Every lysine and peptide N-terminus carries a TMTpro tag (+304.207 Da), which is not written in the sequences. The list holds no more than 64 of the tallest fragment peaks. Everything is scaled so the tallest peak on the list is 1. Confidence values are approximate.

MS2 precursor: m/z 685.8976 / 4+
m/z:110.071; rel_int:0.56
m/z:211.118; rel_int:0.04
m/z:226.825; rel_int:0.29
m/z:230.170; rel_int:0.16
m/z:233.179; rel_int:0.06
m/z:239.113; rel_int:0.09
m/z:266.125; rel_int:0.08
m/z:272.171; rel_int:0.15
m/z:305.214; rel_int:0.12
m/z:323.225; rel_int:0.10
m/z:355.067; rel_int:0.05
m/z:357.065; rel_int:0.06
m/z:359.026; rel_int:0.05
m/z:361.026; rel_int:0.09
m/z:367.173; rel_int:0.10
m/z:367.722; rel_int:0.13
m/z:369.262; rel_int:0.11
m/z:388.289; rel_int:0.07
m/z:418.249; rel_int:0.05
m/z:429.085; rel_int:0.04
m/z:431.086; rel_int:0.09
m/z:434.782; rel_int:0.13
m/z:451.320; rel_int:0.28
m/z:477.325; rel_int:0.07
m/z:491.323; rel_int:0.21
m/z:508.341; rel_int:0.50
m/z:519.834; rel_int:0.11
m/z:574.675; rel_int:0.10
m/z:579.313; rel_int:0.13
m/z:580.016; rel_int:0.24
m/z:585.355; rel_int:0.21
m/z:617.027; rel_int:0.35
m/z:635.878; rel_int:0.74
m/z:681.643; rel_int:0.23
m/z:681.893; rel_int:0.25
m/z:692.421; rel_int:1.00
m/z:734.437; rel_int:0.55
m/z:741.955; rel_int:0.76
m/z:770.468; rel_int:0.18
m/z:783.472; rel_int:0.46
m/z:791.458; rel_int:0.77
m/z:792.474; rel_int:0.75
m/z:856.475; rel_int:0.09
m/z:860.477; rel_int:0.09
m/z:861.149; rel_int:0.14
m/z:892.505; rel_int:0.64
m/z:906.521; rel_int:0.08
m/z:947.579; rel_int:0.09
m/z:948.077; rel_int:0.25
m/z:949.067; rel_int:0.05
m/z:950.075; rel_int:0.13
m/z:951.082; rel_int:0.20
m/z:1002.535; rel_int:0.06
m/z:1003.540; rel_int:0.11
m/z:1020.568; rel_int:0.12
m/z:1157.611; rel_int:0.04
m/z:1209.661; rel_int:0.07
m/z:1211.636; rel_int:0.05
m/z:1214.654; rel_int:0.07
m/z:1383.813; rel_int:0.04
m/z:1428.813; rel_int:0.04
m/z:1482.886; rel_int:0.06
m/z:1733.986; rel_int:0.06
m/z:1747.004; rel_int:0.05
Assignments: y1 +K at 451.320 | y2 +G at 508.341 | y4 +PE at 734.437 | y4++ at 367.722 | y5 +G at 791.458 | y6 +T at 892.505 | y7 +Q at 1020.568 | y8++ +H at 579.313 | y16++ at 1002.535 | b1++ +K at 369.262 | b2++ +M at 434.782 | b3++ +I at 491.323 | b4++ +G at 519.834 | b5++ +M at 585.355 | b6++ +T at 635.878 | b7++ +L at 692.421 | b8++ +V at 741.955 | b9++ +T at 792.474 | b11+++ +HQ at 617.027 | y7-NH3 at 1003.540 | b9-H2O++ at 783.472 | p-NH3++++ at 681.643 | int(TH-CO) at 211.118 | int(TH) at 239.113 | int(HQ) at 266.125 | int(THQ) at 367.173 | immonium H at 110.071 | intact tag at 305.214 | p-NH3++++ isotope at 681.893
Leading candidate: KMIGMTLVTHQTGPEGK (very strong)
Mods: only the fixed ones
Molecular formula: C102[13C]21H209N25[15N]6O33S2
Precursor mass error: +0.6 ppm
Share of listed intensity explained: 73%
Backbone bonds with an ion: 15 of 16
Taxon: Bdellovibrio bacteriovorus
Neutral mass: 2739.561 Da

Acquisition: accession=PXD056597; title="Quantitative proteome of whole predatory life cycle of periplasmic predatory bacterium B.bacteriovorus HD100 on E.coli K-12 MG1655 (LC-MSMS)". The sample was obtained from Bdellovibrio bacteriovorus HD100. Digestion protease: trypsin. MS used: Orbitrap Fusion Lumos.